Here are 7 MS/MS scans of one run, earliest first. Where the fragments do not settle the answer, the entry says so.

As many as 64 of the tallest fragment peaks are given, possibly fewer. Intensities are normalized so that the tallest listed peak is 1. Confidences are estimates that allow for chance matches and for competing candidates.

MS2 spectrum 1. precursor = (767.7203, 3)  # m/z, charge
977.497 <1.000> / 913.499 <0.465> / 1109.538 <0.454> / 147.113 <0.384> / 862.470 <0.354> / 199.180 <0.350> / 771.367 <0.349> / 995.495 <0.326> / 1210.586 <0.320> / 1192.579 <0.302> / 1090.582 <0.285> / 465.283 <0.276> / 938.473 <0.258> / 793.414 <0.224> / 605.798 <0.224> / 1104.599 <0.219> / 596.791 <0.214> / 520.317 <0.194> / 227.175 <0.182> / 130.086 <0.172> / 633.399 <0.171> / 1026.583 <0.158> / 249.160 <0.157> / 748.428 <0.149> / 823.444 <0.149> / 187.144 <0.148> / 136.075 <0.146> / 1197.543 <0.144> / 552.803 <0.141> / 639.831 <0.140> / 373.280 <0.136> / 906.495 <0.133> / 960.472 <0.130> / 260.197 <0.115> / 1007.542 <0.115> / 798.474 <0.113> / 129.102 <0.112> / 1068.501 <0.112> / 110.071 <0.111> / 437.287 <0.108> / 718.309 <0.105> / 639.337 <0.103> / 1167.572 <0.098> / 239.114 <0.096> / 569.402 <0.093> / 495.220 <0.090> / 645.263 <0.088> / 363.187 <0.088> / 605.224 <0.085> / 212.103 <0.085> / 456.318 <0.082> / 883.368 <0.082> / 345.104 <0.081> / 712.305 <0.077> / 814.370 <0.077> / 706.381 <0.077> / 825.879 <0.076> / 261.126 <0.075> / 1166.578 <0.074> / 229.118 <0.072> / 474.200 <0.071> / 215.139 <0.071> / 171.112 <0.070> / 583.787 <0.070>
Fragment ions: [(147.113, "y1"), (363.187, "y3"), (706.381, "y6"), (793.414, "y7"), (906.495, "y8"), (1007.542, "y9"), (1104.599, "y10"), (552.803, "y10++"), (771.367, "b6"), (1068.501, "b9"), (1197.543, "b10"), (129.102, "y1-H2O"), (130.086, "y1-NH3"), (249.160, "a2"), (495.220, "internal IEDH"), (110.071, "imm. H"), (136.075, "imm. Y")]
Proposed peptide: YIEDHLPAEEPTLSMLVSEK
Chance of being right: 90%
Monoisotopic mass: 2300.1246 Da; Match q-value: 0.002; Observed mass: 2300.139 Da

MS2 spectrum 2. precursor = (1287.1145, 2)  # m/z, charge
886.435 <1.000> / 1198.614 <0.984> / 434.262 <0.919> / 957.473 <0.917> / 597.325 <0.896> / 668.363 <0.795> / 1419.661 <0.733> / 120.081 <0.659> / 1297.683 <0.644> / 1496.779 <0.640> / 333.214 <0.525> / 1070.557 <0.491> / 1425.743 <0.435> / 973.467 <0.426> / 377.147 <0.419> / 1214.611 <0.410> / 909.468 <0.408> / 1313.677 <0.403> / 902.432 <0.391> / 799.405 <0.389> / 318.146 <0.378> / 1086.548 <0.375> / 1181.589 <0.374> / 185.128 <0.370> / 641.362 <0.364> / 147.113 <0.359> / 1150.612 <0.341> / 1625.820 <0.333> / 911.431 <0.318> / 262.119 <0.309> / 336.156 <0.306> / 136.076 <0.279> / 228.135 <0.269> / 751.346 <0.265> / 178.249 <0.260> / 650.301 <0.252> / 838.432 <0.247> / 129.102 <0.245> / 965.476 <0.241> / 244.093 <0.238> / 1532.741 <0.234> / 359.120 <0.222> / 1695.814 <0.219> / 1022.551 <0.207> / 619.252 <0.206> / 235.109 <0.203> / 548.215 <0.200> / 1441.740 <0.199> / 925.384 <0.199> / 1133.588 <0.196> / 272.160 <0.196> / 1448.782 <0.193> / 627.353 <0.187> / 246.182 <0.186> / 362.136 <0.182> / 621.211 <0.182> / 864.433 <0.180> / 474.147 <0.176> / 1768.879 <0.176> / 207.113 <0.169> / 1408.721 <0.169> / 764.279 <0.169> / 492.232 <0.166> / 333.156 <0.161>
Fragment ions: [(147.113, "y1"), (492.232, "y4"), (650.301, "y6"), (751.346, "y7"), (864.433, "y8"), (965.476, "y9"), (1419.661, "y13"), (1532.741, "y14"), (1695.814, "y15"), (235.109, "b2"), (336.156, "b3"), (129.102, "y1-H2O"), (272.160, "y2-H2O"), (318.146, "b3-H2O"), (207.113, "a2"), (120.081, "imm. F"), (136.076, "imm. Y")]
Proposed peptide: AYTIGSEGVYIGYSFTLTSASDE(me)K
Chance of being right: 40%
Observed mass: 2572.214 Da

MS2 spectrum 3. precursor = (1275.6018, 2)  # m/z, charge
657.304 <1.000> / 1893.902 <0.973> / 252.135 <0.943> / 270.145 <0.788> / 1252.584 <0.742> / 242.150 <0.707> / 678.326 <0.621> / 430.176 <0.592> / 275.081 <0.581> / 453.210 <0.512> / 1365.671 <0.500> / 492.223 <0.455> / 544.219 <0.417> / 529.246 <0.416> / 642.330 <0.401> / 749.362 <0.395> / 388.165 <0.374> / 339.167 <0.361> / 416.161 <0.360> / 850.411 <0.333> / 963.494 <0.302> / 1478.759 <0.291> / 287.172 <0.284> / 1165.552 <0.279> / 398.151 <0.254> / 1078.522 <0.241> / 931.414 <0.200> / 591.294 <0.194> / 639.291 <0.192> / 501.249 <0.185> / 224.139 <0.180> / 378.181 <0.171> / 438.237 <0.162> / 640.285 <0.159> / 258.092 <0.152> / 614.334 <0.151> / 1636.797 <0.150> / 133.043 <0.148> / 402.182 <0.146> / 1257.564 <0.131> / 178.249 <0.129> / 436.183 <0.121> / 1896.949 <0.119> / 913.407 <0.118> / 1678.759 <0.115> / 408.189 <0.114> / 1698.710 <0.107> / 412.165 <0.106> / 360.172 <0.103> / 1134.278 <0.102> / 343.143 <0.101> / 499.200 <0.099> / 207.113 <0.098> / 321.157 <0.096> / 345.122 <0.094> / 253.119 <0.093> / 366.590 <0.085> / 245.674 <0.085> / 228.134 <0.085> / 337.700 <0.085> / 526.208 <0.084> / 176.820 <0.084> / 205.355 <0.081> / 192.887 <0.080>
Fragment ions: [(378.181, "y3"), (492.223, "y4"), (591.294, "y5"), (678.326, "y6"), (749.362, "y7"), (850.411, "y8"), (963.494, "y9"), (1078.522, "y10"), (1165.552, "y11"), (1252.584, "y12"), (1365.671, "y13"), (1478.759, "y14"), (1893.902, "y18"), (270.145, "b2"), (430.176, "b3"), (544.219, "b4"), (657.304, "b5"), (360.172, "y3-H2O"), (252.135, "b2-H2O"), (253.119, "b2-NH3"), (412.165, "b3-H2O"), (526.208, "b4-H2O"), (639.291, "b5-H2O"), (242.150, "a2"), (402.182, "a3"), (228.134, "internal NI"), (258.092, "internal PC(cam)"), (275.081, "internal C(cam)N"), (345.122, "internal PC(cam)S"), (388.165, "internal LC(cam)N"), (416.161, "internal PC(cam)SA"), (501.249, "internal LC(cam)NI"), (529.246, "internal PC(cam)SAL"), (642.330, "internal PC(cam)SALL"), (133.043, "imm. C(cam)")]
Proposed peptide: (ac)-NLC(cam)NIPC(cam)SALLSSDITASVNC(cam)AK
Chance of being right: 90%
Monoisotopic mass: 2549.1924 Da; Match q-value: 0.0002; Protein's organism: Gallus gallus; Observed mass: 2549.189 Da

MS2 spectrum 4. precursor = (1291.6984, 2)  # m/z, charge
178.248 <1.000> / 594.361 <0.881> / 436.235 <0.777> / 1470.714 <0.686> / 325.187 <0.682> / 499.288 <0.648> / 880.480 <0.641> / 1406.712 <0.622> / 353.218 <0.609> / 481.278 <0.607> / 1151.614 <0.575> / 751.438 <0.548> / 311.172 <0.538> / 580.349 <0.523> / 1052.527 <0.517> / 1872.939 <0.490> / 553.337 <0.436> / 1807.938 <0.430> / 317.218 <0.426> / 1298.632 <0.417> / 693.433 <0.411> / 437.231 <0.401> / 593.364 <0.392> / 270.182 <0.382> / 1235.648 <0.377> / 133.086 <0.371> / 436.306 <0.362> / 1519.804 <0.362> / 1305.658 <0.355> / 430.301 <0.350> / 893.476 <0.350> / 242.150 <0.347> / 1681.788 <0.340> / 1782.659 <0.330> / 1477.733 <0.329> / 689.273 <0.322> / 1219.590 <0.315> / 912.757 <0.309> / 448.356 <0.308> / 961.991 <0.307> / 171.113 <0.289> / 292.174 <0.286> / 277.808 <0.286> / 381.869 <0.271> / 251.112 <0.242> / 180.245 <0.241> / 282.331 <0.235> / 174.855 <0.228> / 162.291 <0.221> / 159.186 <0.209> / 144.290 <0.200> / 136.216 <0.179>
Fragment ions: [(317.218, "y3"), (430.301, "y4"), (593.364, "y5"), (751.438, "y7"), (880.480, "y8"), (1052.527, "y10"), (1298.632, "y12"), (1470.714, "y14"), (171.113, "b2"), (242.150, "b3"), (499.288, "b6"), (1406.712, "y14-CH4SO"), (1519.804, "y15-CH4SO"), (325.187, "b4-H2O"), (481.278, "b6-H2O"), (594.361, "b7-H2O"), (693.433, "b8-H2O"), (270.182, "internal VGL")]
Proposed peptide: IGATVGLVSSLLTAM(ox)VGDESAYLVAK with an M+1 precursor
Chance of being right: 90%
Monoisotopic mass: 2580.3721 Da; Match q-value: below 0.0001; Observed mass: 2581.382 Da (M+1 peak)

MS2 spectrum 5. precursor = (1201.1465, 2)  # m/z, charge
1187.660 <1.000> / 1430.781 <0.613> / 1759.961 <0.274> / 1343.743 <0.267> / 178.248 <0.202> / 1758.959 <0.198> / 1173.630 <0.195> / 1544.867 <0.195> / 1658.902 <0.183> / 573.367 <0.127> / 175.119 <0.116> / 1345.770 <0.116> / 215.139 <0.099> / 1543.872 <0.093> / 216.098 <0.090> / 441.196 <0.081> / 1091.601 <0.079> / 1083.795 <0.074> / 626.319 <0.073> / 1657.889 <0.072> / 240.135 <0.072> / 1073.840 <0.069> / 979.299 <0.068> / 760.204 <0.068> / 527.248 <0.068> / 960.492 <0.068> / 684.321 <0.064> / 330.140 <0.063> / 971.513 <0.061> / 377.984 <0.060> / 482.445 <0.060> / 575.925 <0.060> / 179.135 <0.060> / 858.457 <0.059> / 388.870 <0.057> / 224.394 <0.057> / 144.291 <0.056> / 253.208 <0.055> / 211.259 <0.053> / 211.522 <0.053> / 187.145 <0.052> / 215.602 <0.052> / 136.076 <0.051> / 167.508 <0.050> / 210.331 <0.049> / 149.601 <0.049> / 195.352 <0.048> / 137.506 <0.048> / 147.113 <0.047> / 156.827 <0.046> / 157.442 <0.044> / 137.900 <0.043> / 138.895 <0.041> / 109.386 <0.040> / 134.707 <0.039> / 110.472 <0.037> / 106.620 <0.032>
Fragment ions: [(175.119, "y1"), (573.367, "y5"), (1187.660, "y10"), (1343.743, "y12"), (1430.781, "y13"), (1543.872, "y14"), (1657.889, "y15"), (1758.959, "y16"), (215.139, "b2"), (971.513, "b9"), (527.248, "b5-NH3"), (626.319, "b6-NH3"), (187.145, "a2"), (216.098, "internal SQ"), (330.140, "internal SQN"), (1759.961, "y16 13C")]
Proposed peptide: TLSQNVTNISGVPSWMLSVLVR
Chance of being right: 90%
Monoisotopic mass: 2400.2835 Da; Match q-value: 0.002; Observed mass: 2400.278 Da; Peptide ends: one end was not made by the enzyme

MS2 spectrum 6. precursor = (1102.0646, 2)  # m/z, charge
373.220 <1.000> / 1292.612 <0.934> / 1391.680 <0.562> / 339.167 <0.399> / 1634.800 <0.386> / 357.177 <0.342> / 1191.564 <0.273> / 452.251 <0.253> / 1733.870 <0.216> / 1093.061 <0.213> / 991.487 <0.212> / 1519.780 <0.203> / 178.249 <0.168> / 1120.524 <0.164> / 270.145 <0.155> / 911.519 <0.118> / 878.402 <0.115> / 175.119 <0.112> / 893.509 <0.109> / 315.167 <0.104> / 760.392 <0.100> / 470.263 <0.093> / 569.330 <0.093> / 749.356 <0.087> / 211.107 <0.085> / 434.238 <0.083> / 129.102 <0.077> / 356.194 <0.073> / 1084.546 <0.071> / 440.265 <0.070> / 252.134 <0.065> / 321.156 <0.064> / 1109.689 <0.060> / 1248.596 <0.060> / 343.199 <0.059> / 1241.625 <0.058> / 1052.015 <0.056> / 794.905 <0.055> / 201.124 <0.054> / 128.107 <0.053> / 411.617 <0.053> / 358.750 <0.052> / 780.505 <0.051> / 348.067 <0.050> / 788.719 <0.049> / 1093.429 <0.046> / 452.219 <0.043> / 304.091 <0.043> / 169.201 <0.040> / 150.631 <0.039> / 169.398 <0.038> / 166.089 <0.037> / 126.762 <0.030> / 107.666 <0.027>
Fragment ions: [(175.119, "y1"), (373.220, "y3"), (749.356, "y6"), (878.402, "y7"), (991.487, "y8"), (1120.524, "y9"), (1191.564, "y10"), (1292.612, "y11"), (1391.680, "y12"), (1519.780, "y13"), (760.392, "y13++"), (1634.800, "y14"), (1733.870, "y15"), (270.145, "b2"), (357.177, "b3"), (470.263, "b4"), (569.330, "b5"), (911.519, "b8"), (356.194, "y3-NH3"), (252.134, "b2-H2O"), (339.167, "b3-H2O"), (452.251, "b4-H2O"), (893.509, "b8-H2O"), (128.107, "a1"), (1093.061, "precursor-H2O++"), (201.124, "internal SL"), (315.167, "internal NSL"), (343.199, "internal VDK")]
Proposed peptide: (ac)-LNSLVDKVTAELENFDPTR
Chance of being right: 90%
Monoisotopic mass: 2202.1168 Da; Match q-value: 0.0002; Protein's organism: Prevotella intermedia; Observed mass: 2202.115 Da

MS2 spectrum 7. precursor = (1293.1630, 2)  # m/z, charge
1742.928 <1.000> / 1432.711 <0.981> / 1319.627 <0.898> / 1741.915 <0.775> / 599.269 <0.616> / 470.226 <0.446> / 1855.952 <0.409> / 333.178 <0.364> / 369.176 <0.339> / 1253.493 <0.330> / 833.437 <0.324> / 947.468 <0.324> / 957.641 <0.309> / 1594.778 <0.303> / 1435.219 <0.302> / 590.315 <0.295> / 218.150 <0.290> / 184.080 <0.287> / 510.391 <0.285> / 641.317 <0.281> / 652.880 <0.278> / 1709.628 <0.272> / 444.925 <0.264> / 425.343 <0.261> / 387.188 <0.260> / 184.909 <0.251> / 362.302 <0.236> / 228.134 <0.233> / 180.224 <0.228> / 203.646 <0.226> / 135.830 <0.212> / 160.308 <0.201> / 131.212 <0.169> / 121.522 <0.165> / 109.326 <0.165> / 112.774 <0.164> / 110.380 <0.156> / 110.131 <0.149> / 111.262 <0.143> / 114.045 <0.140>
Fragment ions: [(218.150, "y2"), (333.178, "y3"), (590.315, "y6"), (947.468, "y9"), (1319.627, "y12"), (1432.711, "y13"), (1741.915, "y16"), (1855.952, "y17"), (387.188, "b4"), (369.176, "b4-H2O"), (470.226, "b5-H2O"), (599.269, "b6-H2O"), (228.134, "internal IN"), (1742.928, "y16 13C")]
Proposed peptide: DASLTEINPLVITE(me)QDELSAVDAK
Chance of being right: 35%
Observed mass: 2584.311 Da

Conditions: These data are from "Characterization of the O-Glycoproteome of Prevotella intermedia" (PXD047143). The sample was obtained from Prevotella intermedia ATCC 25611 = DSM 20706. Sample details: strain: ATCC 25611. The protease used was trypsin. Data acquired on Orbitrap Fusion Lumos.